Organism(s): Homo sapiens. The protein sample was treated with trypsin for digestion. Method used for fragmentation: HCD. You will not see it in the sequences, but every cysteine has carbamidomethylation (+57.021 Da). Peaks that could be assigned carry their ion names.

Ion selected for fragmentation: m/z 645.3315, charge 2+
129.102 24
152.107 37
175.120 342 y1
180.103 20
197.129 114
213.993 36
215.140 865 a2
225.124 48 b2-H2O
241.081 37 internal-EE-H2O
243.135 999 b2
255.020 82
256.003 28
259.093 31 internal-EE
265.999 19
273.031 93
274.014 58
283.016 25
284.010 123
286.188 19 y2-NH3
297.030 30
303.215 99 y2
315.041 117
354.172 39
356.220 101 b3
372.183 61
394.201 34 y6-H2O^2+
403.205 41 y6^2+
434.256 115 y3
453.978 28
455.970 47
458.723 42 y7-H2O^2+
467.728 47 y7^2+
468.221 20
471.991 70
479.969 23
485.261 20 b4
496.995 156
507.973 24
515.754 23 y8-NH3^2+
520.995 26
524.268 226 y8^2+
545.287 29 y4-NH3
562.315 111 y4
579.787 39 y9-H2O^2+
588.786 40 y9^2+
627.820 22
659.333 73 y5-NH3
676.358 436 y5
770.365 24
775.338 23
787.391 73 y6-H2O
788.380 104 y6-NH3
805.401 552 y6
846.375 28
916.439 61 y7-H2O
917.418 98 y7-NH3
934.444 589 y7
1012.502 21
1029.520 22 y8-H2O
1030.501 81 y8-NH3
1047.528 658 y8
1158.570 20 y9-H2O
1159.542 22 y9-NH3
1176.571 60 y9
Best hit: LELEENQMKR
Match probability: 99%
Other candidates: none close
Elemental formula: C53H92N16O19S
Mass error: +3.0 ppm
Bond coverage: 9 of 9
From protein: ATP-binding cassette sub-family F member 2 (ABCF2, Q9UG63)
Location: 318-327
Taxon: Homo sapiens
Neutral mass: 1288.648 Da
Stretches of unproven order: none